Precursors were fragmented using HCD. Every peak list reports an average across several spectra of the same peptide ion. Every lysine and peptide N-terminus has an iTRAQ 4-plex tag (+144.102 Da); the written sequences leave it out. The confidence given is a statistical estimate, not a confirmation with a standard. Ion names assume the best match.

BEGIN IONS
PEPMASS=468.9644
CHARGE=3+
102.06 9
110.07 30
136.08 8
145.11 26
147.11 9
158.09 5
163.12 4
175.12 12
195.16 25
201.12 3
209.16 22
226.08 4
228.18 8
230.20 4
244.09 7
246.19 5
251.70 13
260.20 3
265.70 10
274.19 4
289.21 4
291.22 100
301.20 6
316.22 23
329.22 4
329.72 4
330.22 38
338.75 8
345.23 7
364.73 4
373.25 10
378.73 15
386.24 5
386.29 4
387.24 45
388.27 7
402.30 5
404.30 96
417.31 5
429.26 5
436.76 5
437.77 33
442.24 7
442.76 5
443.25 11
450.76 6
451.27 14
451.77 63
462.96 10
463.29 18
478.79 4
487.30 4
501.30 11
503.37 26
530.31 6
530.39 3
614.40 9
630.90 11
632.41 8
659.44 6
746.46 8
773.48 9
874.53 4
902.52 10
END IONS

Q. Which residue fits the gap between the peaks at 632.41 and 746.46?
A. The distance between the peaks is 114.05, which fits the residue mass of asparagine (N), 114.04.

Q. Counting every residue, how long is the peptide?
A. Residue count: 8.

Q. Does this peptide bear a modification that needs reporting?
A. The answer is no.

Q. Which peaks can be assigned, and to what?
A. 291.22 = y1 +K, 404.30 = y2 +L, 503.37 = y3 +V, 632.41 = y4 +E, 746.46 = y5 +N, 417.31 = b1 +K, 209.16 = b1 2+, 530.39 = b2 +L, 265.70 = b2 2+, 659.44 = b3 +E, 330.22 = b3 2+, 773.48 = b4 +N, 387.24 = b4 2+, 902.52 = b5 +E, 451.77 = b5 2+, 501.30 = b6 2+ +V, 274.19 = y1-NH3, 386.29 = y2-H2O, 614.40 = y4-H2O, 378.73 = b4-NH3 2+, 442.76 = b5-H2O 2+, 443.25 = b5-NH3 2+, 874.53 = a5, 462.96 = p-H2O 3+, 463.29 = p-NH3 3+, 226.08 = EN-H2O internal, 244.09 = EN internal, 102.06 = imm(E), 145.11 = intact tag

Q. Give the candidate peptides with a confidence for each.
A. KLENEVLK (confidence 99%)

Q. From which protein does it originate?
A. Aminopeptidase N (M1AAP, O96935), residues 981 to 988.